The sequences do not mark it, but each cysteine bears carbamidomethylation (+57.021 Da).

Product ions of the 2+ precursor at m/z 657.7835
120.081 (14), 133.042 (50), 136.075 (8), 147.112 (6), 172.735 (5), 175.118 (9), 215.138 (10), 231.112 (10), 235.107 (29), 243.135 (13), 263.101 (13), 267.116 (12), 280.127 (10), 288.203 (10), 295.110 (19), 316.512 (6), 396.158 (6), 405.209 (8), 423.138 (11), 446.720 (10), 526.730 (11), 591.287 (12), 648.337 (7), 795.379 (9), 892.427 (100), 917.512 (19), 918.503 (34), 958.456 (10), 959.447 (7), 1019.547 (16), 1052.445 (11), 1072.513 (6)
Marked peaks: imm F 120.081, imm C(cam) 133.042, y1 175.118, a2 235.107, b2 263.101, y3 405.209, b3 423.138, y7 2+ 446.720, y8 2+ 526.730, y4 591.287, y6 795.379, y7 892.427, y8 1052.445
Peptide: DFCPGFWTER 99%
Modified residues: only the fixed ones; Molecular formula: C60H79N15O17S; Intensity explained: 57%; Cleavages seen: 6 of 9; Protein match: Cytochrome oxidase c subunit VIb (cox-6b, Q9BL34); Neutral mass: 1313.552 Da; Stretches of unproven order: D1-F2, G5-F6, T8-E9

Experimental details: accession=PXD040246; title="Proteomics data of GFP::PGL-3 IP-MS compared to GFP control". Organism: Caenorhabditis elegans. Sample details: material: embryos; treatment: heat stress (26 °C); extract: GFP-Trap immunoprecipitation. The sample was digested using trypsin. Fragmentation: HCD; instrument: Orbitrap Exploris 480.